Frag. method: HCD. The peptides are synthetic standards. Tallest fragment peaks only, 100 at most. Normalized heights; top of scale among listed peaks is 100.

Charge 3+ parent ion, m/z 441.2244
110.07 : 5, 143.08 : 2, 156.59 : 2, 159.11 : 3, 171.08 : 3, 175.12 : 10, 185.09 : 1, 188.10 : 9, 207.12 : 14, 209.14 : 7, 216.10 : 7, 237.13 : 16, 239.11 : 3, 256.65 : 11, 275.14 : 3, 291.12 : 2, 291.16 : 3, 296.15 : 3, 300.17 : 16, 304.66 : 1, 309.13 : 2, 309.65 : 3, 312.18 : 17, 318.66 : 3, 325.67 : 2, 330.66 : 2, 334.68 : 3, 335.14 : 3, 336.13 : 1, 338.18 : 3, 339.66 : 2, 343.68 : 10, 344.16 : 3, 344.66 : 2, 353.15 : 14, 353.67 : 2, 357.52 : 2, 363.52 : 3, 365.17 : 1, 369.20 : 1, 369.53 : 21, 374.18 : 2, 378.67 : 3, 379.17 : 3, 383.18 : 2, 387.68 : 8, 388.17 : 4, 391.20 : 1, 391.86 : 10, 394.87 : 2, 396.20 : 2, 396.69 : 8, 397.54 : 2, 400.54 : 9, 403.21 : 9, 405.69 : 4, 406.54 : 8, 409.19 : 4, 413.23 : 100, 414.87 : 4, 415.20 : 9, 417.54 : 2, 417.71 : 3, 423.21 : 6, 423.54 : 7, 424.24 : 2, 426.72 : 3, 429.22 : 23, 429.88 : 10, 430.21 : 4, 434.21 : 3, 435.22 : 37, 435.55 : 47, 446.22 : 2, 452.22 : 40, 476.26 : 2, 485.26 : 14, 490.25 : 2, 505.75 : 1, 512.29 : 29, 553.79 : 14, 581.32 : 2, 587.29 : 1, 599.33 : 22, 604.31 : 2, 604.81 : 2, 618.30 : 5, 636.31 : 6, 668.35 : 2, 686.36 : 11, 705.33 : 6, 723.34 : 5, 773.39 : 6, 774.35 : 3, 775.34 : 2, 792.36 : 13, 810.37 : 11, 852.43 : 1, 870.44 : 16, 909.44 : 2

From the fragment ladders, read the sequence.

Converting the precursor at m/z 441.2244 (3+) to neutral mass gives 1320.651 Da.

y-ion series, C-terminus onward, starting at 19.018 (water plus a proton):
y1 175.12: +156.10 = R
y2 312.18: +137.06 = H
y3 413.23: +101.05 = T
y4 512.29: +99.06 = V
y5 599.33: +87.04 = S
y6 686.36: +87.03 = S
y7 773.39: +87.03 = S
y8 870.44: +97.05 = P
MH+ exceeds the last y ion by 451.22, corresponding to an unresolved gap

b ions: N-terminus first, starting mass one proton (1.007):
b2 216.10: +215.09 = a gap that fits N + T, or Q + S (order open)
b3 353.15: +137.05 = H
b4 452.22: +99.07 = V
b6 636.31: +184.09 = a gap that fits P + S (order open)
b7 723.34: +87.03 = S
b8 810.37: +87.03 = S
b9 909.44: +99.07 = V
From the last b ion to the whole peptide (MH+ - H2O): 394.21 = an unresolved gap

Putting the steps together: [gap 215.09]HVPSSSVTHR. This is not a full sequence.

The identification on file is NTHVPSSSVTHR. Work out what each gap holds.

215.09 = NT (calculated 215.091)
Calculated mass 1320.653 Da; observed 1320.651 Da.

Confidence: almost certain, 99%
Assignments: 110.07: Imm-H; 156.59: y2++; 175.12: y1+; 185.09: internal PS; 188.10: a2+; 207.12: y3++; 209.14: internal HV-CO; 216.10: b2+; 237.13: internal HV; 239.11: internal TH; 256.65: y4++; 275.14: b5++; 291.16: y5-H2O++; 300.17: y5++; 309.65: b6-H2O++; 312.18: y2+; 318.66: b6++; 334.68: y6-H2O++; 335.14: b3-H2O+; 336.13: b3-NH3+; 338.18: internal THV; 343.68: y6++; 353.15: b3+; 369.53: y10+++; 396.20: y3-NH3+; 396.69: b8-H2O++; 403.21: y11+++; 405.69: b8++; 413.23: y3+; 426.72: y8-H2O++; 434.21: b4-H2O+; 435.22: prec-H2O+++; 435.55: prec-NH3+++; 446.22: b9-H2O++; 452.22: b4+; 476.26: y9-H2O++; 485.26: y9++; 505.75: b10++; 512.29: y4+; 553.79: y10++; 581.32: y5-H2O+; 599.33: y5+; 604.31: y11++; 604.81: y11++ M+1; 618.30: b6-H2O+; 636.31: b6+; 668.35: y6-H2O+; 686.36: y6+; 705.33: b7-H2O+; 723.34: b7+; 773.39: y7+; 792.36: b8-H2O+; 810.37: b8+; 852.43: y8-H2O+; 870.44: y8+; 909.44: b9+